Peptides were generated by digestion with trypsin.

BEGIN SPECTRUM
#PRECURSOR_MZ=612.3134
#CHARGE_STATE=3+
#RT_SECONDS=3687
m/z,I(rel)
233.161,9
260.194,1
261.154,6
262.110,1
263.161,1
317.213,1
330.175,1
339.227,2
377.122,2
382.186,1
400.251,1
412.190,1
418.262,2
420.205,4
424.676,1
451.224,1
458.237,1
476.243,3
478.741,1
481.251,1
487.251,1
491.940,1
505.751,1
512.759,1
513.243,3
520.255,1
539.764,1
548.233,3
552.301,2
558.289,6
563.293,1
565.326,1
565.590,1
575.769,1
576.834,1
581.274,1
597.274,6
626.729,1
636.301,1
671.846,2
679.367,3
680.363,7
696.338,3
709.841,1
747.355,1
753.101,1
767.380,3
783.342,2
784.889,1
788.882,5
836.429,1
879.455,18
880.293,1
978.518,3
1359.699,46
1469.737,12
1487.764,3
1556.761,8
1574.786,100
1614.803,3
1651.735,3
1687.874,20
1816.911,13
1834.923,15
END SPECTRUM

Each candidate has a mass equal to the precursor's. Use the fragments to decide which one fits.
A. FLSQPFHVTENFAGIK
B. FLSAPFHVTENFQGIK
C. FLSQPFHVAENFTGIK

Option C: FLSQPFHVAENFTGIK. Totals of matched b and y ions: 11 for A, 5 for B and 14 for C.

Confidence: 99%
Peaks accounted for: 260.194: y2, 317.213: y3, 418.262: y4, 565.326: y5, 679.367: y6, 879.455: y8, 978.518: y9, 558.289: y10^2, 1359.699: y12, 680.363: y12^2, 1487.764: y13, 1574.786: y14, 1687.874: y15, 563.293: y15^3, 261.154: b2, 476.243: b4, 478.741: b8^2, 400.251: y4-H2O, 481.251: y9-NH3^2, 671.846: y12-NH3^2, 1469.737: y13-H2O, 1556.761: y14-H2O, 330.175: b3-H2O, 458.237: b4-H2O, 420.205: b7-H2O^2, 505.751: b9-NH3^2, 233.161: a2, 1834.923: prec, 382.186: PFH internal